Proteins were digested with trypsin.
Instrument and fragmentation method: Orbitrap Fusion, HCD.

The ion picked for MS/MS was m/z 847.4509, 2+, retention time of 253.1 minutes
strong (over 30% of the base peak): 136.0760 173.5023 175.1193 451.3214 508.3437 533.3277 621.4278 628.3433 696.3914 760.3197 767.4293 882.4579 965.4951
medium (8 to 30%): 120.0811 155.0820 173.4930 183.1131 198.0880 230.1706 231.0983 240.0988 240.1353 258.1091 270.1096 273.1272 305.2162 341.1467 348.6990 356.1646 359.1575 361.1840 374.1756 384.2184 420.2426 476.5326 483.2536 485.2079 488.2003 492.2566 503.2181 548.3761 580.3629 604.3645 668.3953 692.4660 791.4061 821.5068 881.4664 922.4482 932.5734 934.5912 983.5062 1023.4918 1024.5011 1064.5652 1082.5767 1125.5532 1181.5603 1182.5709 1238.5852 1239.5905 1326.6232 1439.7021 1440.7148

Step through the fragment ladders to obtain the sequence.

Neutral mass 1692.887 Da (precursor m/z 847.4509, 2+).

y series, reading in from the C-terminus, initial value water plus a proton (19.018):
y1 451.3214: +432.3036 = K(+304.21)
y2 508.3437: +57.0223 = G
y3 621.4278: +113.0841 = L/I
y4 692.4660: +71.0382 = A
y5 821.5068: +129.0408 = E
y6 934.5912: +113.0844 = L/I
The gap from the last y ion to the whole peptide (MH+) is 759.30, which corresponds to an unresolved gap

The b series goes from the N-terminus, and its starting value is a proton (1.007):
b 273.1272: +272.1199 = an unresolved gap
b 374.1756: +101.0484 = T
b 503.2181: +129.0425 = E
b 760.3197: +257.1016 = a gap that may be A + W, or C(+57.02) + P, or E + Q (this step gives no order)

Result: [gap 272.1199]TE[gap 257.1016]LEALGK(tmtpro), incomplete where a mass is shown. Mass does not tell L from I, so L stands for either.

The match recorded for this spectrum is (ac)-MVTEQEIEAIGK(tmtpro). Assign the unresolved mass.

272.1199 Da is (ac)-MV, whose residues add up to 272.119.
257.1016 Da is QE, whose residues add up to 257.101.
Total: 1692.893 Da calculated, 1692.887 Da from the precursor.

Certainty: 0.99
Fragment matches:
273.1272: b2
305.2162: intact tag
341.1467: internal TEQ-H2O
356.1646: b3-H2O
359.1575: internal TEQ
374.1756: b3
451.3214: y1
485.2079: b4-H2O
488.2003: internal TEQE
503.2181: b4
508.3437: y2
621.4278: y3
692.4660: y4
760.3197: b6
821.5068: y5
934.5912: y6